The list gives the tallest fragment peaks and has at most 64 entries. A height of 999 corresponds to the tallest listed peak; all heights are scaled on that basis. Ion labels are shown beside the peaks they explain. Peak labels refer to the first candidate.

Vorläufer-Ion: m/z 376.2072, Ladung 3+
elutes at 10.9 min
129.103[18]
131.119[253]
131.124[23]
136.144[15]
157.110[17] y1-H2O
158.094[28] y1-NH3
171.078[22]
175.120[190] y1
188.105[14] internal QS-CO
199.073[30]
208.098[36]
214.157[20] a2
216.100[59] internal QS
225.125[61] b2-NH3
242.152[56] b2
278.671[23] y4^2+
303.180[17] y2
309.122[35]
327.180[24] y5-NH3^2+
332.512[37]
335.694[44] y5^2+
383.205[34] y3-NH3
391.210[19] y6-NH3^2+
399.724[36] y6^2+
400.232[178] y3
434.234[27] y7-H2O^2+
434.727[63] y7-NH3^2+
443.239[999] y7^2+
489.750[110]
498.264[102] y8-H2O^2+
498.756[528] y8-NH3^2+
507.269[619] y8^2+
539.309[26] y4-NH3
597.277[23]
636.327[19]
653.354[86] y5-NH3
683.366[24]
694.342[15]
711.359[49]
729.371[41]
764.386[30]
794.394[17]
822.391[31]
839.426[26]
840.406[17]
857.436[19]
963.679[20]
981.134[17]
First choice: LQSQNRPQR (almost certain)
Molecular formula: C45H79N19O15
Explained intensity: 78%
Bonds covered: 8 of 8
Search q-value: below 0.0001
Protein's organism: Trichoplusia ni

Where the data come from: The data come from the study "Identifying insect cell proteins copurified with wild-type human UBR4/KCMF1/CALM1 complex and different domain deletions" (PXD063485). The analysed material came from Trichoplusia ni. Sample details: strain: High Five cells; material: purified recombinant human UBR4/KCMF1/CALM1 complex with copurified insect proteins; extract: HisTrap affinity and size-exclusion purification. The sample was digested using trypsin. The peptide ions were fragmented by HCD; the mass spectrometer was Orbitrap Exploris 480.